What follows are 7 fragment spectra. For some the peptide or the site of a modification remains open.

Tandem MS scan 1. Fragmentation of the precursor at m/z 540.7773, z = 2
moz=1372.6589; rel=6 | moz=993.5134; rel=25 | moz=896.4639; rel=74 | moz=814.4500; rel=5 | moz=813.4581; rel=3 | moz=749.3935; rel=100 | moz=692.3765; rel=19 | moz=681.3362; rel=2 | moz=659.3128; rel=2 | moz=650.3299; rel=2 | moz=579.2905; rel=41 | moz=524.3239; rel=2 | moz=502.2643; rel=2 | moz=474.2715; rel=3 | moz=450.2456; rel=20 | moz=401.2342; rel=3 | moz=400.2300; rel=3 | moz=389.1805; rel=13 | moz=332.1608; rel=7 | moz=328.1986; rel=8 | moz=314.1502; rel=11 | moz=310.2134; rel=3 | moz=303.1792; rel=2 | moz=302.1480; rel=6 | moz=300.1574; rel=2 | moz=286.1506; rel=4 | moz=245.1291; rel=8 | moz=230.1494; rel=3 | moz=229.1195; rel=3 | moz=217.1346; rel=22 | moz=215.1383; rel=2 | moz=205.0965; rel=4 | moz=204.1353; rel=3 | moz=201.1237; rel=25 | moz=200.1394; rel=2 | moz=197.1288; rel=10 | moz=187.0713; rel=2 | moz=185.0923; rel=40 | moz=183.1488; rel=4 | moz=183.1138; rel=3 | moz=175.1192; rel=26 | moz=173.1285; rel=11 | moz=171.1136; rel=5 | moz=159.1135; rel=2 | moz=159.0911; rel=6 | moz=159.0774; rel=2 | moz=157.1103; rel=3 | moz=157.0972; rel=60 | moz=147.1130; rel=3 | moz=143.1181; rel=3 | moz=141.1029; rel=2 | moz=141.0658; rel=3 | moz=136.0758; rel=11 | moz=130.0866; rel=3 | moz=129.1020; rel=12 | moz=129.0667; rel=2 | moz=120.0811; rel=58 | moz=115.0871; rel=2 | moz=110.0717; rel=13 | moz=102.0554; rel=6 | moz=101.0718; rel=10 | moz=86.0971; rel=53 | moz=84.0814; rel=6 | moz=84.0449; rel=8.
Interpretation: SPFGIEFQR (0.99)
Molecular formula: C50H73N13O14; Intensity explained: 78%; Cleavages seen: 8 of 8; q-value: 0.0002; Order not shown by the fragments: none
Fragment matches: 84.0449: imm. E-H2O, 86.0971: imm. L/I, 101.0718: imm. Q, 102.0554: imm. E, 120.0811: imm. F, 143.1181: internal GI-CO, 157.0972: a2, 157.1103: y1-H2O, 171.1136: internal GI, 175.1192: y1, 185.0923: b2, 205.0965: internal FG, 217.1346: internal PF-CO, 245.1291: internal PF, 286.1506: y2-NH3, 300.1574: internal GIE, 302.1480: internal PFG, 303.1792: y2, 314.1502: b3-H2O, 332.1608: b3, 389.1805: b4, 450.2456: y3, 474.2715: a5, 502.2643: b5, 579.2905: y4, 692.3765: y5, 749.3935: y6, 896.4639: y7, 993.5134: y8

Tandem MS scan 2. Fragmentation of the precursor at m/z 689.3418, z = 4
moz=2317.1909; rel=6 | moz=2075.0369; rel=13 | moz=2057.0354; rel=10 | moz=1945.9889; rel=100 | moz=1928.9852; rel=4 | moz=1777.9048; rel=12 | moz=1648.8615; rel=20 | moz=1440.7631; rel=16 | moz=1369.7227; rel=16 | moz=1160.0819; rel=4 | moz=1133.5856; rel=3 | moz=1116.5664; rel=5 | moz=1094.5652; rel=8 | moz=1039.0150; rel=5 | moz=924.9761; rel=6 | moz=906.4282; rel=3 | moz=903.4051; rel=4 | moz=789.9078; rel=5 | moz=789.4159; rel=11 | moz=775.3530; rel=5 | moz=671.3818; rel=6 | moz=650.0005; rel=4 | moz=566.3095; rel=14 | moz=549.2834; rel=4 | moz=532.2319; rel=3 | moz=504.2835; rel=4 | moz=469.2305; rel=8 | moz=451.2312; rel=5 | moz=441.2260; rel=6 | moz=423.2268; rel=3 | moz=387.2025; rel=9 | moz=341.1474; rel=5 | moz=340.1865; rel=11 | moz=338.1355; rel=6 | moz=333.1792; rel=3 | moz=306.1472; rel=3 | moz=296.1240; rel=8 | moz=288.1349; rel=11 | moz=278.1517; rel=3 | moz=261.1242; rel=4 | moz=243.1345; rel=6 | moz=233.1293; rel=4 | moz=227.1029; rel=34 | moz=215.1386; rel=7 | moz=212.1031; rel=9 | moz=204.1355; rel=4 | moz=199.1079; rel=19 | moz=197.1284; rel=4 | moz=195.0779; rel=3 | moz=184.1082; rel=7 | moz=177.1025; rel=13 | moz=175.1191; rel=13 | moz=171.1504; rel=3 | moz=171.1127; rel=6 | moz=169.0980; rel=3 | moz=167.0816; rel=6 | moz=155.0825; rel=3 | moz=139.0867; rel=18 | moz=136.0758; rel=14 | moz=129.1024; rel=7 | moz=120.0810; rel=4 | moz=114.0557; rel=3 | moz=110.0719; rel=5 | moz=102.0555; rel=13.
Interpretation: [Carbamidomethyl]-GPEPEIEPAEAHAPRPIPTQEFER (0.65) or something else (0.35)
Fragment matches: 102.0555: imm. E, 110.0719: imm. H, 120.0810: imm. F, 169.0980: internal PA, 171.1127: internal PT-CO, 175.1191: y1, 184.1082: a2, 199.1079: internal PT, 212.1031: b2, 215.1386: internal EI-CO, 227.1029: internal PE, 243.1345: internal EI, 340.1865: internal PEI, 341.1474: b3, 451.2312: y3, 469.2305: internal EPEI, 789.4159: y13²⁺, 906.4282: b8, 924.9761: b17²⁺, 1094.5652: y19²⁺, 1116.5664: y9, 1369.7227: y11, 1440.7631: y12, 1648.8615: y14, 1777.9048: y15, 1945.9889: b18, 2057.0354: y18-H2O, 2075.0369: y18, 2317.1909: y20

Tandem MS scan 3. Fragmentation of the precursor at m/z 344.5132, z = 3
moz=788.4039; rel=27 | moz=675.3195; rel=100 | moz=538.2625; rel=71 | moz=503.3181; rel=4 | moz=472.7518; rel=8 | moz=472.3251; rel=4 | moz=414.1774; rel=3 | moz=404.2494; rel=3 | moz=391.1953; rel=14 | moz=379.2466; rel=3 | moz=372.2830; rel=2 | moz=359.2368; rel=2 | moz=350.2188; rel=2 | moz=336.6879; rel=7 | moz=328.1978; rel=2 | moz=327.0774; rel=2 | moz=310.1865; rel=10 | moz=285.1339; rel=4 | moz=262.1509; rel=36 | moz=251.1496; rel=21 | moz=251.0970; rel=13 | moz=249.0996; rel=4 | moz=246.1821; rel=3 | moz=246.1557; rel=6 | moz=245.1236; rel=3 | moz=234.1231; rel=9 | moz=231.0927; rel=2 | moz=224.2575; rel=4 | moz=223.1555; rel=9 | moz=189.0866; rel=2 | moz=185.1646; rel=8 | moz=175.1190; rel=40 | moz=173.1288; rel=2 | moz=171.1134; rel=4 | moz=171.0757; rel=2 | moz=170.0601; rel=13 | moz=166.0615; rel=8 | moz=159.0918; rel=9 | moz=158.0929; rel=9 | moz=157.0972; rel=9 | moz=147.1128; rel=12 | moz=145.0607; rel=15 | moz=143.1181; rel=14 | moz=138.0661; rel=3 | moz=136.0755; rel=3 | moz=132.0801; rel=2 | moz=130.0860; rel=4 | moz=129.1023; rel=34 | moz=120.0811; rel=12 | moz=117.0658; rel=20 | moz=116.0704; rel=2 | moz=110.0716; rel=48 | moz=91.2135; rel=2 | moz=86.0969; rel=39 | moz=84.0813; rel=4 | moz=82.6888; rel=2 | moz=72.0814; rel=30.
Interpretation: SGVLHFESR (0.99)
Molecular formula: C45H70N14O14; Intensity explained: 76%; Cleavages seen: 8 of 8; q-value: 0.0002; Order not shown by the fragments: none
Fragment matches: 72.0814: imm. V, 86.0969: imm. L/I, 110.0716: imm. H, 117.0658: a2, 120.0811: imm. F, 129.1023: internal GV-CO, 145.0607: b2, 157.0972: internal GV, 158.0929: y1-NH3, 175.1190: y1, 223.1555: internal LH-CO, 245.1236: y2-NH3, 251.1496: internal LH, 262.1509: y2, 285.1339: internal HF, 350.2188: internal VLH, 391.1953: y3, 414.1774: internal HFE, 472.7518: y8²⁺, 538.2625: y4, 675.3195: y5, 788.4039: y6

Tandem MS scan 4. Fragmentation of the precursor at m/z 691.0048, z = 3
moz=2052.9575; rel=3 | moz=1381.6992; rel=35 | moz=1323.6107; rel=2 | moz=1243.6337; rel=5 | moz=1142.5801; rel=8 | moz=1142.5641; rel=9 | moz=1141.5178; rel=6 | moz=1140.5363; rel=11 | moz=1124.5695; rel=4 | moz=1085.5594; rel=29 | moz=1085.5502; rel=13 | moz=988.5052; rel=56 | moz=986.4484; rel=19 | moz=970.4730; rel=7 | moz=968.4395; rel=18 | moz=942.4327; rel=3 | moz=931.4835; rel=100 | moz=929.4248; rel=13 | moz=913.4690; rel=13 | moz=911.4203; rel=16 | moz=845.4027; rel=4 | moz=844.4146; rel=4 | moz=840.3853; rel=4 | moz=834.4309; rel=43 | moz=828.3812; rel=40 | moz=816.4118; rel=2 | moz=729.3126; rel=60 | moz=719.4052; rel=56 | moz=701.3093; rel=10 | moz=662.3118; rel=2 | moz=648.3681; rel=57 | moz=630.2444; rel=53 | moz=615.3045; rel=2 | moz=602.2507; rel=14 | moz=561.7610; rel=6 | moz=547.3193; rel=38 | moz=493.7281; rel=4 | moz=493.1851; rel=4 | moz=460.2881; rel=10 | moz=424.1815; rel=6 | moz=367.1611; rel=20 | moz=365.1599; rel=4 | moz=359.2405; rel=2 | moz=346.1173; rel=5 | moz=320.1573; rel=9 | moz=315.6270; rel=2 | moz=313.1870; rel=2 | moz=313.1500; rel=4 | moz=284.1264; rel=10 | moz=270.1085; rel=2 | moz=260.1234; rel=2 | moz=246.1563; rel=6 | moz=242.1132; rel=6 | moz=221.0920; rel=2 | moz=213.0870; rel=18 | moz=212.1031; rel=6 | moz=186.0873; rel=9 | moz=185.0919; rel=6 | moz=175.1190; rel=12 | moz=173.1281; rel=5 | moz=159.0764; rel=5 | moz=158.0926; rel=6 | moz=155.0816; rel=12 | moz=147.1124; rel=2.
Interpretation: [Carbamidomethyl]-AGC[Carbamidomethyl]FHVVTGPGPDATSTIAR (0.75) or something else (0.25)
Fragment matches: 155.0816: internal GP, 158.0926: a2, 159.0764: internal TG, 175.1190: y1, 185.0919: internal PD-CO, 186.0873: b2, 212.1031: internal GPG, 213.0870: internal PD, 242.1132: internal ATS-H2O, 246.1563: y2, 260.1234: internal ATS, 270.1085: internal GPD, 284.1264: internal PDA, 313.1500: internal TGPG, 315.6270: b5²⁺, 346.1173: b3, 359.2405: y3, 365.1599: b6²⁺, 367.1611: internal PGPD, 460.2881: y4, 493.1851: b4, 493.7281: b9²⁺, 547.3193: y5, 561.7610: b11-H2O²⁺, 602.2507: a5, 630.2444: b5, 648.3681: y6, 719.4052: y7, 729.3126: b6, 828.3812: b7, 834.4309: y8, 911.4203: b8-H2O, 913.4690: y9-H2O, 929.4248: b8, 931.4835: y9, 968.4395: b9-H2O, 986.4484: b9, 988.5052: y10, 1085.5594: y11, 1124.5695: y12-H2O, 1142.5801: y12, 1243.6337: y13

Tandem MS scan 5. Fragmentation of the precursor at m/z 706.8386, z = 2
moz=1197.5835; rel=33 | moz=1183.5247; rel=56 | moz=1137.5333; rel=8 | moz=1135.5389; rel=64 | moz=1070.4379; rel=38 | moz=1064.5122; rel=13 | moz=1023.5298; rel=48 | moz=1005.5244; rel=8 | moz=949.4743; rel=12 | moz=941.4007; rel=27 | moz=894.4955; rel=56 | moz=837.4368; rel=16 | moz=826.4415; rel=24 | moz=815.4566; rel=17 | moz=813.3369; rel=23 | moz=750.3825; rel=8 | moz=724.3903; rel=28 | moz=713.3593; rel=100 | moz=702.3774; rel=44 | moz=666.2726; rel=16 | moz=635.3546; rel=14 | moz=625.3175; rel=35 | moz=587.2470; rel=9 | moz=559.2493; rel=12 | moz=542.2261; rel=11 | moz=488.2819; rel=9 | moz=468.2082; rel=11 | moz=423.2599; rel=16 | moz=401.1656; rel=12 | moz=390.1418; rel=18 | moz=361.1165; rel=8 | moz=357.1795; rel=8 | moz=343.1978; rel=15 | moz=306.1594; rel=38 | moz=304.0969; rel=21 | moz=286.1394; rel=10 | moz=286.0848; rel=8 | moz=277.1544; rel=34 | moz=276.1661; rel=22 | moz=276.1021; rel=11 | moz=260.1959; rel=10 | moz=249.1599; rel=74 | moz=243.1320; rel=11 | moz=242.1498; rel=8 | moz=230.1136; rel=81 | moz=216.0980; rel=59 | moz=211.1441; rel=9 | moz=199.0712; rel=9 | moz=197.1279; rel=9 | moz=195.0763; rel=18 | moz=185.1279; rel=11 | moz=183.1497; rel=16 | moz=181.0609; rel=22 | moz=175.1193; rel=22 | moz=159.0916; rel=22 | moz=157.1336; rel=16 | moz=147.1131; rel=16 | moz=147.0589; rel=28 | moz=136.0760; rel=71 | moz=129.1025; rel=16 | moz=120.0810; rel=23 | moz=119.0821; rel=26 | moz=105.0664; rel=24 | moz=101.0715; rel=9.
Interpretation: none found

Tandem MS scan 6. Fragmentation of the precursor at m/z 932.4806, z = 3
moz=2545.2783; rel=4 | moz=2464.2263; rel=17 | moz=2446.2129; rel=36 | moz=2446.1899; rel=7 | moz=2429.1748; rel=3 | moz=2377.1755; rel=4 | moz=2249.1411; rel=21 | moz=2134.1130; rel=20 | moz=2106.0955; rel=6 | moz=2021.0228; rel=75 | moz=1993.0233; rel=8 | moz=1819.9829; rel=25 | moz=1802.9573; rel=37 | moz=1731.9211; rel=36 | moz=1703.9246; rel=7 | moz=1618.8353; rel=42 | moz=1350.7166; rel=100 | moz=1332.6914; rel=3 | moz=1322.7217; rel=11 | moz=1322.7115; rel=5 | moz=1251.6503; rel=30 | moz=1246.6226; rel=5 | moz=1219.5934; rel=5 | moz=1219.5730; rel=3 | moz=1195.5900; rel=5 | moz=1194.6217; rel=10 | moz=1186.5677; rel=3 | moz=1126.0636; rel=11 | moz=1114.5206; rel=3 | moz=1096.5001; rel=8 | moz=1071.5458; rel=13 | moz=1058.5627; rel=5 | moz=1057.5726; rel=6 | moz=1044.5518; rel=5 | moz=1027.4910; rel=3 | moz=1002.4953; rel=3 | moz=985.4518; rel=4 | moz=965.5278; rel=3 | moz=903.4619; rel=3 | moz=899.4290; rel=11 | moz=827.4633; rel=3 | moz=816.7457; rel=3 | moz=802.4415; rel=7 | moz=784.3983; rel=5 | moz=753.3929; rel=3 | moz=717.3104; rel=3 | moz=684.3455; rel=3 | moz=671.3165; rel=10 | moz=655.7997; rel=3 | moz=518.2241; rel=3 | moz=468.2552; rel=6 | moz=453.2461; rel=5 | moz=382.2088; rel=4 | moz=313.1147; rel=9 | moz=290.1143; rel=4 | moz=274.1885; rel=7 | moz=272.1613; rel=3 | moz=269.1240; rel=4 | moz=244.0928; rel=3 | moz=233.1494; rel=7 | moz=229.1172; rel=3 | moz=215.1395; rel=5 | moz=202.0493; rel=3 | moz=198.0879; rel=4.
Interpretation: RPVDVFLTEHGVPGNIAW[Dioxidation]IDQSVLT (0.90)
Molecular formula: C126H195N33O39; Intensity explained: 74%; Cleavages seen: 14 of 24; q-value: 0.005; Order not shown by the fragments: R1-D4, V5-E9, P13-N15, L24-T25
Fragment matches: 215.1395: y2-H2O, 229.1172: internal ID, 233.1494: y2, 244.0928: internal DQ, 269.1240: internal PGN, 290.1143: internal AW[Dioxidation], 382.2088: internal PGNI, 453.2461: internal PGNIA, 468.2552: b4, 518.2241: internal AW[Dioxidation]ID, 671.3165: internal PGNIAW[Dioxidation], 1002.4953: b18-NH3²⁺, 1057.5726: b9, 1058.5627: b19-H2O²⁺, 1194.6217: b10, 1251.6503: b11, 1322.7217: a12, 1332.6914: b12-H2O, 1350.7166: b12, 1618.8353: b15, 1703.9246: a16, 1731.9211: b16, 1802.9573: b17, 1993.0233: a18, 2021.0228: b18, 2134.1130: b19, 2249.1411: b20, 2377.1755: b21, 2446.2129: b22-H2O, 2464.2263: b22, 2545.2783: b23-H2O

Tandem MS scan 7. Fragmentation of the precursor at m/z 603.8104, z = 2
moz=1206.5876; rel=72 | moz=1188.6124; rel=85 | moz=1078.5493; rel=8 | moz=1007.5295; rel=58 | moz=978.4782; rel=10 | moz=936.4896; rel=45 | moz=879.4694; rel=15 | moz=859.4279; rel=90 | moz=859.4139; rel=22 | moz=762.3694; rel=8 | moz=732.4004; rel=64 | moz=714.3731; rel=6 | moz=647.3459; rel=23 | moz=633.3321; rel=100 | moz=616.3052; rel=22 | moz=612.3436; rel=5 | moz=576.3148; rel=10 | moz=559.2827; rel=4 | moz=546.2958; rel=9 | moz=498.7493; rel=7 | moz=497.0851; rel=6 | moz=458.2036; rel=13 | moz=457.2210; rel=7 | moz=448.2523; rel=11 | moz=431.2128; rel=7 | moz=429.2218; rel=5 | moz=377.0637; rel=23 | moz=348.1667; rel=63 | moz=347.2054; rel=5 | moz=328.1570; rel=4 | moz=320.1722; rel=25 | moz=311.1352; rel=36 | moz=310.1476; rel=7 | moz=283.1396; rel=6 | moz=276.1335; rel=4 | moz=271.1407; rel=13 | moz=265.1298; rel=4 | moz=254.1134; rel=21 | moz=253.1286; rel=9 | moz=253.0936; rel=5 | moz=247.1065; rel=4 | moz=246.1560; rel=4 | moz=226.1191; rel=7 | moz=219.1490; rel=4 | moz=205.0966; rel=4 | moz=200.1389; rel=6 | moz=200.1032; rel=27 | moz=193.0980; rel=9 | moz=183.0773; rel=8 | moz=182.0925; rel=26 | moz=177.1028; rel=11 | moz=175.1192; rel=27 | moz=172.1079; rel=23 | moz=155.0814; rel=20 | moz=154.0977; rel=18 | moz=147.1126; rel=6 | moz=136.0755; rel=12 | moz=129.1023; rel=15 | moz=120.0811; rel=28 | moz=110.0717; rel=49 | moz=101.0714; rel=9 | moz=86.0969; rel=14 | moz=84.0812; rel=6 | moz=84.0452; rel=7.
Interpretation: QAAGFVGQTTAR (0.90)
Molecular formula: C51H83N17O17; Intensity explained: 48%; Cleavages seen: 10 of 11; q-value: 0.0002; Order not shown by the fragments: Q1-A2
Fragment matches: 84.0452: imm. Q-NH3, 101.0714: a1, 120.0811: imm. F, 172.1079: a2, 175.1192: y1, 177.1028: internal GF-CO, 182.0925: b2-H2O, 183.0773: b2-NH3, 200.1032: b2, 205.0966: internal GF, 246.1560: y2, 253.1286: b3-H2O, 254.1134: b3-NH3, 271.1407: b3, 276.1335: internal AGF, 310.1476: b4-H2O, 311.1352: b4-NH3, 347.2054: y3, 448.2523: y4, 457.2210: b5-H2O, 458.2036: b5-NH3, 559.2827: y5-NH3, 576.3148: y5, 616.3052: y6-NH3, 633.3321: y6, 732.4004: y7, 879.4694: y8, 936.4896: y9, 1007.5295: y10

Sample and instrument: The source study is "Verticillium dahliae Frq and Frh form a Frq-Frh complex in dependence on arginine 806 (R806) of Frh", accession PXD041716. The sample was obtained from Verticillium dahliae JR2. The study tests whether the clock proteins Frq and Frh of the plant pathogenic fungus Verticillium dahliae form a complex, and whether this depends on arginine 806 of Frh. GFP pull-downs from strains expressing Frh-GFP or Frh(R806H)-GFP were compared with a wild-type control carrying free GFP, in three biological replicates. Enzyme used for proteolysis: trypsin. Instrument = Q Exactive HF. Fragment peaks have been charge-reduced to 1+ wherever their charge could be determined.